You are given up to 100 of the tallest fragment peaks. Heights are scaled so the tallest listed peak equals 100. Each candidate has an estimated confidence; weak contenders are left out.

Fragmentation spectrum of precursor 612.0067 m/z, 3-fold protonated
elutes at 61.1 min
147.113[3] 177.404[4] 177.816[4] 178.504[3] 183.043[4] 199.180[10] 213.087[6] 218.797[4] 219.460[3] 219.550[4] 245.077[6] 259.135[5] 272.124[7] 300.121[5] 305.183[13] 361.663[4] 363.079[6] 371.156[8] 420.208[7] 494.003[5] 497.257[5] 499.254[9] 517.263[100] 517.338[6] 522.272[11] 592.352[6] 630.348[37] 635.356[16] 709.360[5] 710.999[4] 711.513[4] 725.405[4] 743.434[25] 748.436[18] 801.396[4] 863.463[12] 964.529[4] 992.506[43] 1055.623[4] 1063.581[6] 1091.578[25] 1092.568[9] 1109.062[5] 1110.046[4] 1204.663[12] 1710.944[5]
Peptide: N[+0.9840]GVIHLIDEVLIPDSAK 98%
Modifications: deamidation on N1; Calculated monoisotopic mass: 1832.9884 Da; Precursor mass error: +5.4 ppm; Intensity explained: 77%; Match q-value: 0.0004; Source protein: Periostin (Postn, Q62009); Location: 357-373; Taxon: Mus musculus; Precursor neutral mass: 1832.998 Da; Stretches of unproven order: N1-V3, S15-A16
Ion assignments:
y1+	147.113
int. PD	213.087
int. DE	245.077
y5++	259.135
b3+	272.124
int. PDS	300.121
y3+	305.183
int. PDSA	371.156
y4+	420.208
y5-H2O+	499.254
y5+	517.263
b5+	522.272
y6+	630.348
b6+	635.356
y13++	725.405
y7+	743.434
b7+	748.436
b8+	863.463
b9+	992.506
a10+	1063.581
b10+	1091.578
b11+	1204.663

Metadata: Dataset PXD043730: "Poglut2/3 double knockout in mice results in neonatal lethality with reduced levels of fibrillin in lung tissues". Sample species: Mus musculus. The proteins had been digested by trypsin. Fragmentation by HCD; spectra measured on Q Exactive.